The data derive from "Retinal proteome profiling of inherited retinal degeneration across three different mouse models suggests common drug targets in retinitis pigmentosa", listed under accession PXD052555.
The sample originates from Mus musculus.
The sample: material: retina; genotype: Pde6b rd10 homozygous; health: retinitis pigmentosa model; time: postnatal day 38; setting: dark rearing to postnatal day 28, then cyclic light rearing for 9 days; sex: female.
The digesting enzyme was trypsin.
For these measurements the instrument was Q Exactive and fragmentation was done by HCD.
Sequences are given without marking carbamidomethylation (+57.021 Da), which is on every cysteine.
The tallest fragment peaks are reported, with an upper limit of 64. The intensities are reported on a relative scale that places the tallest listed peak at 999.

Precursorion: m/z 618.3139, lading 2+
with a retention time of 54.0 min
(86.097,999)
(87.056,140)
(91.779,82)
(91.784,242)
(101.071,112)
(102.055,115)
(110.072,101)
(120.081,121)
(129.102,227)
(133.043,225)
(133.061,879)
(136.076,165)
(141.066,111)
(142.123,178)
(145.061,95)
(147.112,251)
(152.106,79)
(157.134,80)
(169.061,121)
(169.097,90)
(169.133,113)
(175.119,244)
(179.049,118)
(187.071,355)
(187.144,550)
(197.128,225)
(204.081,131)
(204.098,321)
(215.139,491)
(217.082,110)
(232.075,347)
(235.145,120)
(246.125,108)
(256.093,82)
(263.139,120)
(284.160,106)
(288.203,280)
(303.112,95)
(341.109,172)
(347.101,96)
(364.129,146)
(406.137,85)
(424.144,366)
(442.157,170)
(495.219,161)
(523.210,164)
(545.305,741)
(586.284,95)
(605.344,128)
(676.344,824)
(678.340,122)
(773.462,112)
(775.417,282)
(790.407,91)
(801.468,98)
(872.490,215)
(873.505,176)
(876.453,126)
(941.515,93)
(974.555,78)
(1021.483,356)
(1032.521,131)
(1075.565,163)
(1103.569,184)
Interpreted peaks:
imm L/I	86.097
imm N	87.056
imm F	120.081
imm C(cam)	133.043
y1	133.061
y2-NH3	187.071
a2	187.144
b2-H2O	197.128
y2	204.098
b2	215.139
b3-H2O	284.160
internal ACA	303.112
y3-NH3	347.101
y3	364.129
b5	605.344
a7	773.462
b7	801.468
b8	872.490
y9	1021.483
b9	1032.521
a10	1075.565
b10	1103.569
Top candidate: LTSFRPVACAN (99%)
PTMs: only the fixed ones; Chemical formula: C53H86N16O16S; Monoisotopic mass: 1234.6128 Da; Share of listed intensity explained: 45%; Backbone bonds with an ion: 6 of 10; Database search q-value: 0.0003; Protein match: Beta-crystallin A4 (Cryba4, Q9JJV0); Peptide ends: one end was not made by the enzyme; Order not fixed by the main ion series: L1-T2, S3-R5, P6-V7